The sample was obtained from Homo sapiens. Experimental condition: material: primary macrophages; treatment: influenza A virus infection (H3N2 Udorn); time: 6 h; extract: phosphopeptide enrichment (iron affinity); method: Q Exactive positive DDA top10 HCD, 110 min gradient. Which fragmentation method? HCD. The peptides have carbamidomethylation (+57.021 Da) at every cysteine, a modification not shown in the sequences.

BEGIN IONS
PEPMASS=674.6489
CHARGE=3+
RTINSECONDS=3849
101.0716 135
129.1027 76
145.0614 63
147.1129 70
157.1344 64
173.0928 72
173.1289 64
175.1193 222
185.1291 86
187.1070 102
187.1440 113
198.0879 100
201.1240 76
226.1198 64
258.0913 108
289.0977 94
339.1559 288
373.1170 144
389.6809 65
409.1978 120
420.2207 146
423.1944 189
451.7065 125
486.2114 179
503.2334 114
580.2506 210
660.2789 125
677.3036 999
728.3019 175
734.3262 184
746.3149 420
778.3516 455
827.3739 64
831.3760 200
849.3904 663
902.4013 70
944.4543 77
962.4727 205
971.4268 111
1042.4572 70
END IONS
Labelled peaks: 175.1193 (y1+), 420.2207 (y4+), 580.2506 (y5+), 677.3036 (y6+), 339.1559 (y6++), 778.3516 (y7+), 389.6809 (y7++), 849.3904 (y8+), 962.4727 (y9+), 289.0977 (b2+), 503.2334 (b4+), 746.3149 (b6+), 902.4013 (b8+), 660.2789 (y6-NH3+), 831.3760 (y8-H2O+), 944.4543 (y9-H2O+), 373.1170 (b3-NH3+), 728.3019 (b6-H2O+), 827.3739 (b7-H2O+), 971.4268 (b9-H2O+), 1042.4572 (b10-H2O+), 101.0716 (a1+), 145.0614 (GS internal), 157.1344 (AL-CO internal), 173.0928 (AT internal), 185.1291 (AL internal), 258.0913 (PC internal)
Interpretation: QCTLQDVGSALATPCSSAR
Probability correct: 99%
Modifications: only the fixed ones
Calculated monoisotopic mass: 2020.9306 Da
Precursor error: -2.8 ppm
Stretches of unproven order: Q1-C2, T3-L4, Q5-D6, V7-G8, S9-A10, S16-A18